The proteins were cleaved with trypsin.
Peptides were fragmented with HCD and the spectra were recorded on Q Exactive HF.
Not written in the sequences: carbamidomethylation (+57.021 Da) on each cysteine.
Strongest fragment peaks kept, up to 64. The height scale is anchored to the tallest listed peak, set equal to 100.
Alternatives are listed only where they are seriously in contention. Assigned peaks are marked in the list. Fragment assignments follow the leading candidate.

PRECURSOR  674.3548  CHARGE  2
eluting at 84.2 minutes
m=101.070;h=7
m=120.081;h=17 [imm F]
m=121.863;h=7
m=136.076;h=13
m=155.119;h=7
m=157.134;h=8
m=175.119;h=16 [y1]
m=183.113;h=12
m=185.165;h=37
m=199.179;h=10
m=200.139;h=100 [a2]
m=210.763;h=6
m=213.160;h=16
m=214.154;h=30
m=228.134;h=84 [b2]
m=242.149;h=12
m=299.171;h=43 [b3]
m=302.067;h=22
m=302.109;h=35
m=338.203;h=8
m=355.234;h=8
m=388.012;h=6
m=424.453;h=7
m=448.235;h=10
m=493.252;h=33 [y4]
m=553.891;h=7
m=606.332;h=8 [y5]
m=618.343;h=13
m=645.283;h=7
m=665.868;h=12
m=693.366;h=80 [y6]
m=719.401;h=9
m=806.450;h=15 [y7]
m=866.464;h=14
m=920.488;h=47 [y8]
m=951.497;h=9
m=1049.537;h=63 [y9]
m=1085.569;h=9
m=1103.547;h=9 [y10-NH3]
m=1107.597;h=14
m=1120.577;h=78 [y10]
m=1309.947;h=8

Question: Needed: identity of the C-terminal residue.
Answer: R, arginine.

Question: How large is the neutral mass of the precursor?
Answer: Mass (neutral) 1346.695 Da, computed as (m/z − 1.00728) × 2.

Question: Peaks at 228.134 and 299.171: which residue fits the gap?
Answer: The match is alanine (A): gap 71.037, residue mass 71.037.

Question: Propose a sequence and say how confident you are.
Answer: NLAENISLGFNR (confidence 99%)
Likely interfering peptide: QIIQFTGISDVK/2 at m/z 674.88, with 242.149 (b2), 355.234 (b3), 618.343 (y6), 866.464 (y8), 1107.597 (y10)